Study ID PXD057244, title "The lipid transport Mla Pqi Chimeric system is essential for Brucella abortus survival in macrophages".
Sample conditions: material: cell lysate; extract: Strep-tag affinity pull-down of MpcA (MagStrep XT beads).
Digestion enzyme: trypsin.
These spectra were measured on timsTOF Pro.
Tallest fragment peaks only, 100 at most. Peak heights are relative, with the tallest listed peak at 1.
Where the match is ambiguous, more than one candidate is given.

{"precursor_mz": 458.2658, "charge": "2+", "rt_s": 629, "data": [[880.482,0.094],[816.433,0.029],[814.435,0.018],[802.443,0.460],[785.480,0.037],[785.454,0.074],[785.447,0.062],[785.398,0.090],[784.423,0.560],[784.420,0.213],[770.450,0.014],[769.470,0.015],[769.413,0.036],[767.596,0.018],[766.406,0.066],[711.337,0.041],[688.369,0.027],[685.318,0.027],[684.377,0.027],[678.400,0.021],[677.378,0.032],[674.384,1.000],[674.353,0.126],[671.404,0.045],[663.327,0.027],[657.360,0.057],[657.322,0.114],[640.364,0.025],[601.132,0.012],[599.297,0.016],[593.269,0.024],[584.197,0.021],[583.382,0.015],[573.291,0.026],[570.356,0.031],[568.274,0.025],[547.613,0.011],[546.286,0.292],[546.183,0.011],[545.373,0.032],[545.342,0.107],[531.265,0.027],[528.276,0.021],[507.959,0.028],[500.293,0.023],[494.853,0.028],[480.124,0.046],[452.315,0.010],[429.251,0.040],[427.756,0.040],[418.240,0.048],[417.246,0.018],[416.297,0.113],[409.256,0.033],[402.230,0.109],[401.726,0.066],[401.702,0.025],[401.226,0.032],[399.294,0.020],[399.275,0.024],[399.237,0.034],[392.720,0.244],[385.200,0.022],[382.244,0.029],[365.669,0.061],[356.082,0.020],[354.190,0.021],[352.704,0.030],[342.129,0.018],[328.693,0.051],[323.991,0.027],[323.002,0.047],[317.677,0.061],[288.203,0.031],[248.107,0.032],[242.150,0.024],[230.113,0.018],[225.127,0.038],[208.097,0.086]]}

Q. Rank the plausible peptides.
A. LQEELRK
Match probability: 0.95
Other possibilities: nothing close

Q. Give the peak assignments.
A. {"225.127": "b2-NH3", "242.150": "b2", "328.693": "y5-H2O^2", "392.720": "y6-H2O^2", "399.237": "int ELR", "399.275": "y3-NH3", "401.726": "y6^2", "416.297": "y3", "528.276": "int EELR", "545.342": "y4", "657.360": "y5-NH3", "674.384": "y5", "769.413": "b6", "784.423": "y6-H2O", "802.443": "y6"}

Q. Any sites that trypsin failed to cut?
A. Uncut after R6; total 1.

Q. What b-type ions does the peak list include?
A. b2 and b6.

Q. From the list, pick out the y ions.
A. y3, y4, y5 and y6.